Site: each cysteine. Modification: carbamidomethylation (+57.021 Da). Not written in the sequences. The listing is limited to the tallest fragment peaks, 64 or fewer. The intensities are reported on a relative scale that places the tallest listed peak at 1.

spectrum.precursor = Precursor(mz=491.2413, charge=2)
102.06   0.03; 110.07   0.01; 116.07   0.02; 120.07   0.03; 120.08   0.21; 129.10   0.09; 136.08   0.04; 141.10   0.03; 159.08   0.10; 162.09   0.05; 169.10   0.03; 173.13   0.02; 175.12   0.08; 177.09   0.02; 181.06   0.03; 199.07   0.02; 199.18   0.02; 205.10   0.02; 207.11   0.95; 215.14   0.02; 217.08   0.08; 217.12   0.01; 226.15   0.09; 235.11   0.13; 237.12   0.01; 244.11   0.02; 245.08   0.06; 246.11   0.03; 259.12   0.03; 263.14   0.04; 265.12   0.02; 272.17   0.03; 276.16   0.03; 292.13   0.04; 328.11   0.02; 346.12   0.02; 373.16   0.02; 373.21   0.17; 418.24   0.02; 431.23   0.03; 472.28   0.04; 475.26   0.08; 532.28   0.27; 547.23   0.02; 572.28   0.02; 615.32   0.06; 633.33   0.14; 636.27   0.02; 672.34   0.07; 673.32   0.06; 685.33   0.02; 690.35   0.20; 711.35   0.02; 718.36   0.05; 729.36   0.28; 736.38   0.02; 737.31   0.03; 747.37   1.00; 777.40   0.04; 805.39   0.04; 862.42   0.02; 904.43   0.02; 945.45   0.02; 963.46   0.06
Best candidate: SFGGTGGGSVR
Reliability: 0.99
Modified residues: none; Calculated monoisotopic mass: 980.4676 Da; Error: +0.5 ppm; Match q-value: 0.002
Fragment matches: y1+ at 175.12, y4+ at 418.24, y5+ at 475.26, y6+ at 532.28, y7+ at 633.33, y8+ at 690.35, y9+ at 747.37, b2+ at 235.11, b3+ at 292.13, y7-H2O+ at 615.32, y8-H2O+ at 672.34, y8-NH3+ at 673.32, y9-H2O+ at 729.36, a2+ at 207.11, internal-GT at 159.08, internal-FG at 205.10, imm F at 120.08

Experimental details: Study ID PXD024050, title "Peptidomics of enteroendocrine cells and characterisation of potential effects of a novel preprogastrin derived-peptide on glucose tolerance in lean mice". Material from Mus musculus was analysed. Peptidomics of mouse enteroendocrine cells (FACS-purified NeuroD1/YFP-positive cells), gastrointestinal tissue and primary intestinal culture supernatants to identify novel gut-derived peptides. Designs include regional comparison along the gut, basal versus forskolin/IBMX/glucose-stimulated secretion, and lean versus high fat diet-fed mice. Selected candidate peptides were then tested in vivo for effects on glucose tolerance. Note that the peptides were measured with no protease digestion. The experiment used Q Exactive as its mass spectrometer.